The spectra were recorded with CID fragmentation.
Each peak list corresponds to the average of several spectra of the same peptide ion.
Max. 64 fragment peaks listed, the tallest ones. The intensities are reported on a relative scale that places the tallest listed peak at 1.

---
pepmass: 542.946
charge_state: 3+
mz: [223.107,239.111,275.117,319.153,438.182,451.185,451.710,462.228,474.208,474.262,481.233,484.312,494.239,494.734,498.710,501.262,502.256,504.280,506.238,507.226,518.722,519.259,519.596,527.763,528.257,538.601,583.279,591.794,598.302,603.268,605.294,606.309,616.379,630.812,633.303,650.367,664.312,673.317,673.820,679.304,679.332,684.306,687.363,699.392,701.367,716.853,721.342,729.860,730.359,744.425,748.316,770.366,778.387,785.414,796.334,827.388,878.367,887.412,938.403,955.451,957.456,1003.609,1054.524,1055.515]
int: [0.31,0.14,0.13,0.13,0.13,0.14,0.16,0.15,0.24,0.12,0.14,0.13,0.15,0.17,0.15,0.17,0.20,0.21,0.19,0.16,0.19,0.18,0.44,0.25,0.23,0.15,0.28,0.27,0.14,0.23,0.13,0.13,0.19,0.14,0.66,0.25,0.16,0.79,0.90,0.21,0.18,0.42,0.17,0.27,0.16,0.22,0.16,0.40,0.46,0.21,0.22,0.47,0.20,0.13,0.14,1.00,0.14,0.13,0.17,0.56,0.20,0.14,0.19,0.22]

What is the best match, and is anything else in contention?
APIYQVQGHESELR, probability 99%

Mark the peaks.
504.280 y4; 633.303 y5; 770.366 y6; 827.388 y7; 955.451 y8; 1054.524 y9; 527.763 y9²⁺; 591.794 y10²⁺; 673.317 y11²⁺; 729.860 y12²⁺; 778.387 y13²⁺; 938.403 y8-NH3; 519.259 y9-NH3²⁺; 583.279 y10-NH3²⁺; 664.312 y11-H2O²⁺; 721.342 y12-NH3²⁺; 502.256 int. PIYQ; 528.257 y9²⁺ iso1; 673.820 y11²⁺ iso1; 730.359 y12²⁺ iso1; 1055.515 y9 iso1

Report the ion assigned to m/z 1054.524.
The ion y9 gives the peak at m/z 1054.524; it corresponds to the last 9 residues (VQGHESELR), charge 1+.